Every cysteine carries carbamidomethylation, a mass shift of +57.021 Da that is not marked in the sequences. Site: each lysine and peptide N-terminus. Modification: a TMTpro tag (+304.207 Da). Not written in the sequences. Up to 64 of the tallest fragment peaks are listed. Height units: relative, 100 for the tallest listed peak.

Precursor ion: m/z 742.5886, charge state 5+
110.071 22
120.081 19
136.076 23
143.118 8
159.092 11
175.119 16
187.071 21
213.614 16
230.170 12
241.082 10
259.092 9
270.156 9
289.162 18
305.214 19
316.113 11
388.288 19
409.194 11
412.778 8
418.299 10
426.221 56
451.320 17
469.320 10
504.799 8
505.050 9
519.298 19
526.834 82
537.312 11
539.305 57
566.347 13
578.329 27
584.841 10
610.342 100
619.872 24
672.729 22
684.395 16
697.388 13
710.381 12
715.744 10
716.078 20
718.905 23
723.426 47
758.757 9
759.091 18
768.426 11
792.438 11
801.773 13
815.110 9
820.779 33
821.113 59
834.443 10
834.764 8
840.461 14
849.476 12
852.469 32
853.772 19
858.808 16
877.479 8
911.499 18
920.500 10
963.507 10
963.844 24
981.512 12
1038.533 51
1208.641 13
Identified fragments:
175.12,y1 +R
289.16,y2 +N
426.22,y3 +H
213.61,y3²⁺
539.31,y4 +I
270.16,y4²⁺
610.34,y5 +A
723.43,y6 +L
852.47,y7 +E
981.51,y8 +E
1038.53,y9 +G
1208.64,y11 +GI
412.78,b2²⁺ +SK
469.32,b3²⁺ +L
526.83,b4²⁺ +D
619.87,b5²⁺ +W
684.40,b6²⁺ +E
409.19,y3-NH3
963.51,y8-H2O
718.91,b7-H3PO4²⁺
792.44,b8-H3PO4²⁺
187.07,EG internal
241.08,EE-H2O internal
259.09,EE internal
316.11,EEG internal
110.07,imm. H
120.08,imm. F
159.09,imm. W
305.21,cleaved tag
First choice: SKLDWES(ph)FKEEEGIGEELAIHNR (99%)
Mods: phosphorylation on S7; Mass error: +1.3 ppm; Intensity explained: 57%; Backbone bonds with an ion: 15 of 22; Organism: Homo sapiens; Neutral mass: 3707.907 Da; Order taken from the database: S1-K2, S7-E12, G13-I14

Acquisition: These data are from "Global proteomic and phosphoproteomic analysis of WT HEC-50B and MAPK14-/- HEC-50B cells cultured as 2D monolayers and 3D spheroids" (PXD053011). Material from Homo sapiens was analysed. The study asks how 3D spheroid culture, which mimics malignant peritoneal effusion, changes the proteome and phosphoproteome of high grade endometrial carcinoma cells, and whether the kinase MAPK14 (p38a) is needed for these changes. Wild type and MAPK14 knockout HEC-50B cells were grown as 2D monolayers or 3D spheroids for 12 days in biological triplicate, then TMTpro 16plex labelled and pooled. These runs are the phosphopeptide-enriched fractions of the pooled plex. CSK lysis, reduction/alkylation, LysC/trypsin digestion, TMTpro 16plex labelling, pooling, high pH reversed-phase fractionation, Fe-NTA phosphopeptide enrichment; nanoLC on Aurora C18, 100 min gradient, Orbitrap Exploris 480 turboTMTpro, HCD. Conditions of this sample: strain: HEC-50B; material: cells; time: 12 days culture; extract: phosphopeptides (Fe-NTA enrichment); mixed conditions: wild type and MAPK14 knockout, 2D monolayer and 3D spheroid; fraction: 2. Cleaved with trypsin. MS/MS on Orbitrap Exploris 480, fragmentation by HCD.